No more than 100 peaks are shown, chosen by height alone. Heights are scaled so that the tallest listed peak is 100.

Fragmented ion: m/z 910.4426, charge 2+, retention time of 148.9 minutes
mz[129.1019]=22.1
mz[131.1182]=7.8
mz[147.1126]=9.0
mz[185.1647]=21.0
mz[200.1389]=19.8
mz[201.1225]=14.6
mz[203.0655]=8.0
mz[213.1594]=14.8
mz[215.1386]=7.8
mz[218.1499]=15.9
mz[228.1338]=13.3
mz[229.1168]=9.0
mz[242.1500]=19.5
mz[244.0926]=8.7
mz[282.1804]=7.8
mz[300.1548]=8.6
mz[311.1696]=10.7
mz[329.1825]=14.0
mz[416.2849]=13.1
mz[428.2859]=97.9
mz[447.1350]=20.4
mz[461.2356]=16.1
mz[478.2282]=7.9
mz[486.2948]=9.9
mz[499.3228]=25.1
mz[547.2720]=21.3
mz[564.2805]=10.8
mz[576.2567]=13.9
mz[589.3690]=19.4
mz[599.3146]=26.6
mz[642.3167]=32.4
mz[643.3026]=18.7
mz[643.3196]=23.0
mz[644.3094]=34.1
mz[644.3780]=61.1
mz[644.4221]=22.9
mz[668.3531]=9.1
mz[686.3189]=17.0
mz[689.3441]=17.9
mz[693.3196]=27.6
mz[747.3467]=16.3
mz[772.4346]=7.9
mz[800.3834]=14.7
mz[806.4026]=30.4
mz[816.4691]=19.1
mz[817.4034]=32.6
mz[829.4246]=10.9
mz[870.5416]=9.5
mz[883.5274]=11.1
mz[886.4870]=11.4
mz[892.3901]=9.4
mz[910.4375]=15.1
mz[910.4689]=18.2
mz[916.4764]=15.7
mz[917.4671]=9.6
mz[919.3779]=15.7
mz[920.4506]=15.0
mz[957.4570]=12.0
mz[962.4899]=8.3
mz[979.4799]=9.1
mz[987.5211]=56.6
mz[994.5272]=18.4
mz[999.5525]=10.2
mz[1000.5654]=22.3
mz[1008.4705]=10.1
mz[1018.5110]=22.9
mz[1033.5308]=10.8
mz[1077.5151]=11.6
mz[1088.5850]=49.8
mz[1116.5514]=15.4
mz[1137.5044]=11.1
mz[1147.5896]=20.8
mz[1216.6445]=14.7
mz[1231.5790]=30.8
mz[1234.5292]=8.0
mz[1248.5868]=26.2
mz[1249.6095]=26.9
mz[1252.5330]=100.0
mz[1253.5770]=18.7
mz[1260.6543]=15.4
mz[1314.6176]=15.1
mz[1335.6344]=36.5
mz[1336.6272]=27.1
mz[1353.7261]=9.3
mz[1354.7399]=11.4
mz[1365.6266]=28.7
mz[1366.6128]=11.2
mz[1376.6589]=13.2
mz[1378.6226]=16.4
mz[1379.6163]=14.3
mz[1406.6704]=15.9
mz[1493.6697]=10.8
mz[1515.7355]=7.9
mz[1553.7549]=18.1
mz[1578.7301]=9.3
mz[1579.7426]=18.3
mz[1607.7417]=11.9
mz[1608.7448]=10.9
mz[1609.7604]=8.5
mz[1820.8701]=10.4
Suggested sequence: LQSIM[+15.9949]DEAVQLDGDAAK (prob. 0.99)
Formula: C75H126N20O30S; Calculated mass: 1818.8669 Da; Error: +2.0 ppm; Share of listed intensity explained: 20%; Bonds covered: 12 of 16
Fragment ions: y1-H2O at 129.1019 | y1 at 147.1126 | y2-H2O at 200.1389 | y2-NH3 at 201.1225 | y2 at 218.1499 | b2 at 242.1500 | b3-H2O at 311.1696 | b3 at 329.1825 | y5 at 461.2356 | y6 at 576.2567 | b6-H2O at 686.3189 | y7 at 689.3441 | y8-NH3 at 800.3834 | y8 at 817.4034 | precursor++ at 910.4375 | y9 at 916.4764 | y11 at 1116.5514 | y12 at 1231.5790 | y13-CH4SO at 1314.6176 | y13 at 1378.6226 | y13 13C at 1379.6163 | y15 at 1578.7301 | b16-CH4SO at 1609.7604

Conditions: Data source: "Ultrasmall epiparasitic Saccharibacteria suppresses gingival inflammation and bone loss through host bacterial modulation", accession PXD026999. organism=Schaalia odontolytica. Conditions of this sample: material: cell wall; medium: brain heart infusion (BHI) broth; time: 24 h growth; extract: mutanolysin-released cell wall proteins. Enzyme used for proteolysis: trypsin. Data acquired on Orbitrap Fusion.